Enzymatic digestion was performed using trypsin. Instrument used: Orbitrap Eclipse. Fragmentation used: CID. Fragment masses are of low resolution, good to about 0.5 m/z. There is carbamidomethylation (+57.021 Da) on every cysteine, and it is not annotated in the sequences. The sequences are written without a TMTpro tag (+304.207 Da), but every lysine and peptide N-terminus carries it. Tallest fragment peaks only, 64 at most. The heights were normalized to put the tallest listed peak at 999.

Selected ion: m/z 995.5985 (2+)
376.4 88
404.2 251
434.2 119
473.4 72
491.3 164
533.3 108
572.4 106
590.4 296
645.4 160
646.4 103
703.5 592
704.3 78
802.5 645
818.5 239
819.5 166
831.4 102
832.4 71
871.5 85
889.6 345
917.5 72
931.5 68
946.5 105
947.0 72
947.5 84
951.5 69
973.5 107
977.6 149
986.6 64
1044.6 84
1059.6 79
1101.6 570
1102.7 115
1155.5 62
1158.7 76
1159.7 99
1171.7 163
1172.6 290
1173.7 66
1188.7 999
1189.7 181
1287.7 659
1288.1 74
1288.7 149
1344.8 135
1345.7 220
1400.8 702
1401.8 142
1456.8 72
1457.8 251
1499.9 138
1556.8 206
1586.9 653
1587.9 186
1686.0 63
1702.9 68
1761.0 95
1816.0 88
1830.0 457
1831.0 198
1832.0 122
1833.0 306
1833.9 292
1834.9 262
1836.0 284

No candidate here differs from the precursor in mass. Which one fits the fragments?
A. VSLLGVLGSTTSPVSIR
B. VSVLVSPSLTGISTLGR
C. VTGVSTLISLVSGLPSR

Answer: B, VSVLVSPSLTGISTLGR. Matched b and y ions: 8 for A, 19 for B and 3 for C.

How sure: 0.99
Annotated peaks: 1188.7 = y12 | 1400.8 = y14 | 1287.7 = y13 | 1586.9 = y16 | 802.5 = b5 | 703.5 = y7 or b4 | 1101.6 = y11 | 889.6 = b6 | 590.4 = b3 | 404.2 = b1 | 1457.8 = b12 | 1587.9 = y16 13C | 1189.7 = y12 13C | 491.3 = b2 | 1171.7 = y12-NH3 | 1401.8 = y14 13C | 1499.9 = y15 | 1344.8 = b11 | 1102.7 = y11 13C | 533.3 = y5 | 572.4 = b3-H2O | 646.4 = y6 | 1816.0 = b16 | 376.4 = a1 | 871.5 = b6-H2O | 1158.7 = a9 | 917.5 = y9 | 473.4 = b2-H2O